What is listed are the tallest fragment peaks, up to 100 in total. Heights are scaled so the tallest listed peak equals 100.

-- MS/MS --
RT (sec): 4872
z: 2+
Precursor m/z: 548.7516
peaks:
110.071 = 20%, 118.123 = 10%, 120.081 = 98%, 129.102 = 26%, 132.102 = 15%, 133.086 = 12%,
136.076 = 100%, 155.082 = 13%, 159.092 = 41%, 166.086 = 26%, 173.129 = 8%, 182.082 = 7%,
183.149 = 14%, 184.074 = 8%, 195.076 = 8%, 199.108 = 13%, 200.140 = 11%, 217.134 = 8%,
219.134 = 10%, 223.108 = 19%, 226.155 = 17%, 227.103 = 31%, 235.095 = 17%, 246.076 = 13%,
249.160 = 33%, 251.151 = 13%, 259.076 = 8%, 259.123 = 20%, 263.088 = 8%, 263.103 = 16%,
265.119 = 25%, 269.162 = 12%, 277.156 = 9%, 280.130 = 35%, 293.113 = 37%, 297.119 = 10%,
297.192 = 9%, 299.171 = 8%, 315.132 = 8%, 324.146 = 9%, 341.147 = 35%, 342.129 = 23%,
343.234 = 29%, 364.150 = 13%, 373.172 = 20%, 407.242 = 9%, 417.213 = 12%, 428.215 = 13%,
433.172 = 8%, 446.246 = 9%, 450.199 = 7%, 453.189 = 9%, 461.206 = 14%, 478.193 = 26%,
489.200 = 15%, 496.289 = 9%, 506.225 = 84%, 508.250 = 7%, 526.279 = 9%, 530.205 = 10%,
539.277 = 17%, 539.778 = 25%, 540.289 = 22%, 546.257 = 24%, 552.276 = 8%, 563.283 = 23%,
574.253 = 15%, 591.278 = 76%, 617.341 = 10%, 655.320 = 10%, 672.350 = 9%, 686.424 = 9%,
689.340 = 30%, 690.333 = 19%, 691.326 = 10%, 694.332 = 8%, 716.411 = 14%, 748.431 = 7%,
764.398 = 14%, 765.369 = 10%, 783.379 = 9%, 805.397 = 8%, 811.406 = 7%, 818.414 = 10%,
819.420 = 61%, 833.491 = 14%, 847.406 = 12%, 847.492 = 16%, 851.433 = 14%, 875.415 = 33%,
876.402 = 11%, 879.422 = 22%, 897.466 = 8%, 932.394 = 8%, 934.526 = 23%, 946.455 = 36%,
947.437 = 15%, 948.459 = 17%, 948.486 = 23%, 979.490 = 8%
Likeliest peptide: YEANLPENF (0.99)
Calculated mass: 1095.4873 Da; Cleavages seen: 6 of 8; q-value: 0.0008; Neutral mass: 1095.489 Da
Labelled peaks: 120.081 [imm(F)]; 136.076 [imm(Y)]; 166.086 [y1]; 263.103 [y2-NH3]; 265.119 [a2]; 280.130 [y2]; 293.113 [b2]; 297.119 [int. EAN-H2O]; 299.171 [int. ANL]; 315.132 [int. EAN]; 341.147 [int. PEN]; 364.150 [b3]; 428.215 [int. EANL]; 450.199 [a4]; 478.193 [b4]; 489.200 [y4-NH3]; 506.225 [y4]; 563.283 [a5]; 574.253 [b5-NH3]; 591.278 [b5]

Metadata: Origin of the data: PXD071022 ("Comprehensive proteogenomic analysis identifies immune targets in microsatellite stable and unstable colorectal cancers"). The biological material was derived from Homo sapiens. The sample: material: primary tumor tissue (rectum); clinical group: rectum adenocarcinoma; extract: HLA class I peptides (W6/32 immunoprecipitation). No protease digestion was performed before the peptides were measured. Note that the instrument was Orbitrap Ascend.